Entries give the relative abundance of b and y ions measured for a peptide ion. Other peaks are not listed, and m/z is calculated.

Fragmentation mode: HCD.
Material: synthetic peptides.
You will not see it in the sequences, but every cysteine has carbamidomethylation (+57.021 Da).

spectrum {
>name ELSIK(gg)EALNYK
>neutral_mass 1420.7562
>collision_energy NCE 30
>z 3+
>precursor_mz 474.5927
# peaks
147.113 (34) = y1 | 243.134 (15) = b2 | 310.176 (45) = y2 | 330.166 (6) = b3 | 343.198 (6) = b5++ |
424.219 (51) = y3 | 490.264 (65) = y7++ | 537.303 (74) = y4 | 546.806 (13) = y8++ | 590.322 (10) = y9++ |
608.340 (81) = y5 | 685.388 (10) = b5 | 737.383 (100) = y6 | 979.521 (21) = y7
}

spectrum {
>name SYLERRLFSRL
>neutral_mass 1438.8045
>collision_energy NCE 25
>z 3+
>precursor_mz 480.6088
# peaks
132.102 (17) = y1 | 251.103 (24) = b2 | 364.187 (11) = b3 | 375.235 (4) = y3 | 403.219 (29) = b6++ |
474.299 (100) = y7++ | 493.229 (15) = b4 | 522.303 (11) = y4 | 595.362 (11) = y9++ | 635.388 (17) = y5
}

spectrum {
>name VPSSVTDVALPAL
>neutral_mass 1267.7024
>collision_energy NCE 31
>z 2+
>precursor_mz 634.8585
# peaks
132.102 (5) = y1 | 197.128 (1) = b2 | 203.139 (8) = y2 | 300.192 (100) = y3 | 371.193 (5) = b4 |
413.276 (4) = y4 | 470.261 (2) = b5 | 686.336 (13) = b7 | 785.404 (7) = b8 | 856.441 (25) = b9 |
969.525 (13) = b10
}

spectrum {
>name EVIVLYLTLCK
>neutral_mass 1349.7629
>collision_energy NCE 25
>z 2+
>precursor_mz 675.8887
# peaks
147.113 (4) = y1 | 229.118 (51) = b2 | 307.143 (12) = y2 | 342.202 (38) = b3 | 420.228 (11) = y3 |
441.271 (25) = b4 | 455.757 (3) = y7++ | 505.291 (3) = y8++ | 521.275 (31) = y4 | 554.355 (9) = b5 |
561.833 (5) = y9++ | 634.359 (33) = y5 | 717.418 (6) = b6 | 797.423 (92) = y6 | 830.502 (2) = b7 |
910.507 (100) = y7 | 1009.575 (71) = y8 | 1122.659 (45) = y9
}

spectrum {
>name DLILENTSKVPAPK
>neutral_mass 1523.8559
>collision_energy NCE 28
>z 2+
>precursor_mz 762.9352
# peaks
147.113 (7) = y1 | 229.118 (68) = b2 | 244.166 (92) = y2 | 315.203 (9) = y3 | 342.202 (80) = b3 |
412.255 (100) = y4 | 455.286 (20) = b4 | 511.324 (18) = y5 | 535.796 (15) = y10++ | 584.329 (11) = b5 |
592.338 (57) = y11++ | 639.419 (8) = y6 | 648.880 (42) = y12++ | 698.372 (5) = b6 | 705.422 (8) = y13++ |
726.451 (18) = y7 | 799.420 (7) = b7 | 827.499 (20) = y8 | 886.452 (3) = b8 | 941.541 (45) = y9 |
1014.547 (5) = b9 | 1070.584 (50) = y10 | 1113.615 (34) = b10 | 1183.668 (43) = y11 | 1210.668 (2) = b11 |
1281.705 (21) = b12 | 1296.752 (4) = y12
}

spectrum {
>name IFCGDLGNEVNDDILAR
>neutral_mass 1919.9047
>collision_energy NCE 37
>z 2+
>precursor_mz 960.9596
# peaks
175.119 (53) = y1 | 246.156 (26) = y2 | 261.160 (28) = b2 | 359.240 (33) = y3 | 421.190 (13) = b3 |
472.324 (100) = y4 | 478.212 (2) = b4 | 587.351 (77) = y5 | 593.239 (10) = b5 | 702.378 (17) = y6 |
706.323 (2) = b6 | 816.421 (53) = y7 | 915.489 (55) = y8 | 1006.430 (1) = b9 | 1044.532 (28) = y9 |
1158.575 (25) = y10 | 1215.596 (93) = y11 | 1328.680 (38) = y12 | 1443.707 (9) = y13 | 1500.729 (24) = y14 |
1660.760 (11) = y15
}

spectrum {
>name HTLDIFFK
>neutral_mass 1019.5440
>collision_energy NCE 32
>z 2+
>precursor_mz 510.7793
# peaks
147.113 (83) = y1 | 239.114 (71) = b2 | 294.181 (100) = y2 | 352.198 (5) = b3 | 441.250 (42) = y3 |
442.250 (7) = y7++ | 467.225 (53) = b4 | 554.334 (37) = y4 | 580.309 (67) = b5 | 669.361 (15) = y5 |
727.377 (51) = b6 | 782.445 (43) = y6 | 874.446 (9) = b7 | 883.492 (61) = y7
}

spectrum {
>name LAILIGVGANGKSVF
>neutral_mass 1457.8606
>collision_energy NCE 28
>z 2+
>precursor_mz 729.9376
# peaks
166.086 (17) = y1 | 185.128 (22) = b2 | 265.155 (7) = y2 | 298.213 (92) = b3 | 352.187 (1) = y3 |
411.297 (100) = b4 | 468.251 (1) = y10++ | 480.282 (3) = y4 | 524.381 (28) = b5 | 524.793 (3) = y11++ |
537.303 (9) = y5 | 554.348 (1) = b12++ | 581.402 (14) = b6 | 597.864 (10) = b13++ | 637.877 (2) = y13++ |
647.398 (3) = b14++ | 651.346 (10) = y6 | 680.471 (13) = b7 | 722.383 (11) = y7 | 737.492 (4) = b8 |
779.405 (51) = y8 | 808.529 (3) = b9 | 878.473 (16) = y9 | 922.572 (1) = b10 | 935.495 (92) = y10 |
979.594 (2) = b11 | 1048.579 (36) = y11 | 1107.688 (3) = b12 | 1161.663 (16) = y12 | 1194.720 (18) = b13 |
1274.747 (3) = y13 | 1293.789 (6) = b14
}

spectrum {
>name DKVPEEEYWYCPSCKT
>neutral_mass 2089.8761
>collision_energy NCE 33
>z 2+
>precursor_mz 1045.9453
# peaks
244.129 (82) = b2 | 248.160 (11) = y2 | 343.198 (100) = b3 | 408.191 (13) = y3 | 440.250 (3) = b4 |
495.223 (8) = y4 | 569.293 (2) = b5 | 592.276 (69) = y5 | 698.336 (3) = b6 | 752.307 (46) = y6 |
827.378 (4) = b7 | 874.850 (12) = y13++ | 915.370 (27) = y7 | 924.384 (2) = y14++ | 990.441 (3) = b8 |
1101.449 (20) = y8 | 1176.521 (1) = b9 | 1264.513 (10) = y9 | 1339.584 (2) = b10 | 1393.555 (3) = y10 |
1522.598 (1) = y11
}

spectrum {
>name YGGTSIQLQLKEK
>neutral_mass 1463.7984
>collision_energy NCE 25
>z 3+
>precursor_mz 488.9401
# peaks
147.113 (2) = y1 | 221.092 (11) = b2 | 276.155 (2) = y2 | 278.114 (2) = b3 | 379.742 (2) = y6++ |
404.250 (3) = y3 | 443.771 (3) = y7++ | 466.193 (2) = b5 | 500.314 (4) = y8++ | 517.334 (4) = y4 |
543.830 (11) = y9++ | 594.353 (6) = y10++ | 622.864 (38) = y11++ | 645.393 (6) = y5 | 651.375 (100) = y12++ |
707.336 (1) = b7 | 758.477 (8) = y6 | 886.536 (7) = y7 | 999.620 (1) = y8
}

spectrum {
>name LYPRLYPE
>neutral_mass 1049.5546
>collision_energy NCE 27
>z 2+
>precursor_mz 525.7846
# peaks
245.113 (29) = y2 | 277.155 (9) = b2 | 387.711 (9) = y6++ | 469.243 (1) = y7++ | 530.309 (10) = b4 |
643.393 (3) = b5 | 677.362 (1) = y5 | 774.414 (100) = y6 | 806.456 (24) = b6 | 937.478 (4) = y7
}